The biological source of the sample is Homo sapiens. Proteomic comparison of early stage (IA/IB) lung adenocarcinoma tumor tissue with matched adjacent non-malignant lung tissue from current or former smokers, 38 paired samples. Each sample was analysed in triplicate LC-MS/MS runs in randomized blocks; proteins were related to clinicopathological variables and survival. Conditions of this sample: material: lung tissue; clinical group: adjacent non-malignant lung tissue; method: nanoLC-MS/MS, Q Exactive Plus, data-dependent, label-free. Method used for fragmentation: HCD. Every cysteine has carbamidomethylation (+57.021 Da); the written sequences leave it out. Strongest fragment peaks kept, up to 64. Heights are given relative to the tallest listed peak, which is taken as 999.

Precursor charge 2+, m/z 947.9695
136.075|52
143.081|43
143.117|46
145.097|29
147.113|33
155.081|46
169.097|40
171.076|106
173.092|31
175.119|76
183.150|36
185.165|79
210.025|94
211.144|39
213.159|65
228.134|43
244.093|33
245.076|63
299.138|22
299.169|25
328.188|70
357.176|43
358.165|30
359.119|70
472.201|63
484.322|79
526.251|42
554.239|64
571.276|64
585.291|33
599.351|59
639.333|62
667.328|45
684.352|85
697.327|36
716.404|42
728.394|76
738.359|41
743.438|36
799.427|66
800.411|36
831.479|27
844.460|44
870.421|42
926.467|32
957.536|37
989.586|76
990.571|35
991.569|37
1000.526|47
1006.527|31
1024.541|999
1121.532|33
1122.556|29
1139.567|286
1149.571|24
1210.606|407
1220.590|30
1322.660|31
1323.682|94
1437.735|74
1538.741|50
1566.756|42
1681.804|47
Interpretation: VLDENLADPQAEDRPLV as its M+1 isotope
Conf.: highly likely, 90%
Close rivals: none close
Modified residues: none
Chemical formula: C81H132N22O30
Calculated monoisotopic mass: 1892.9480 Da
Explained intensity: 71%
From protein: Protein PML (PML, P29590)
Observed mass: 1893.924 Da (M+1 peak)
Stretches of unproven order: V1-L2, P9-Q10, P15-V17
Interpreted peaks: {"183.150": "int PL-CO", "185.165": "a2", "211.144": "int PL", "213.159": "b2", "228.134": "int NL", "244.093": "int EN", "245.076": "int DE", "299.169": "int NLA", "328.188": "b3", "357.176": "int ENL", "359.119": "int DEN", "472.201": "int LDEN", "484.322": "y4", "554.239": "b5-NH3", "571.276": "b5", "599.351": "y5", "667.328": "b6-NH3", "684.352": "b6", "697.327": "int PQAEDR", "728.394": "y6", "738.359": "b7-NH3", "799.427": "y7", "870.421": "b8", "1006.527": "y9-H2O", "1024.541": "y9", "1122.556": "y10-NH3", "1139.567": "y10", "1210.606": "y11", "1323.682": "y12", "1437.735": "y13", "1538.741": "a14", "1566.756": "b14", "1681.804": "y15"}